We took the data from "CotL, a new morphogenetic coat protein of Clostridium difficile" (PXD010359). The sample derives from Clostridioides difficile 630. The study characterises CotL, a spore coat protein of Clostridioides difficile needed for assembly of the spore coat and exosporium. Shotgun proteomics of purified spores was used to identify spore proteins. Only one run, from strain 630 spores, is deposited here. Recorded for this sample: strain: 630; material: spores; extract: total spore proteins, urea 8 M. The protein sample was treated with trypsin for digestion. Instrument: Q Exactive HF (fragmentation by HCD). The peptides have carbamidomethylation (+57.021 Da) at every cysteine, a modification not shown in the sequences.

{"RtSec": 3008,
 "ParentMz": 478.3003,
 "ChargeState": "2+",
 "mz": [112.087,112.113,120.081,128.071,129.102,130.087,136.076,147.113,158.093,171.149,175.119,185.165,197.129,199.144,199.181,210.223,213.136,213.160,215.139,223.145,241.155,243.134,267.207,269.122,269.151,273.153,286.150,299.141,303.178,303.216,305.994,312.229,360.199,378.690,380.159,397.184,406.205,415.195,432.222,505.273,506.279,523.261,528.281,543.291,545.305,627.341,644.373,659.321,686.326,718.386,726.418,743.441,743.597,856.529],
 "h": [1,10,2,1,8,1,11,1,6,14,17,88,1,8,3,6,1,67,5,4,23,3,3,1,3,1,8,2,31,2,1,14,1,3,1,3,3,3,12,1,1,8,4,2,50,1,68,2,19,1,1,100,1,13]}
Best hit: VLVVIEQR (confidence 99%)
Mods: none
Chemical formula: C43H78N12O12
Intensity explained: 80%
Protein match: Electron transfer flavoprotein subunit alpha (etfA3, Q18AQ5)
Neutral mass: 954.586 Da
Peptide ends: one end was not made by the enzyme
Residues the ladder does not order: none
Peak annotations:
| m/z | ion |
|---|---|
| 175.119 | y1 |
| 303.178 | y2 |
| 432.222 | y3 |
| 545.305 | y4 |
| 273.153 | y4^2 |
| 644.373 | y5 |
| 743.441 | y6 |
| 856.529 | y7 |
| 213.160 | b2 |
| 312.229 | b3 |
| 158.093 | y1-NH3 |
| 286.150 | y2-NH3 |
| 415.195 | y3-NH3 |
| 528.281 | y4-NH3 |
| 627.341 | y5-NH3 |
| 726.418 | y6-NH3 |
| 185.165 | a2 |
| 171.149 | VV-CO internal |
| 199.144 | VV internal |
| 215.139 | IE-CO internal |
| 243.134 | IE internal |
| 112.087 | imm(R-NH3) |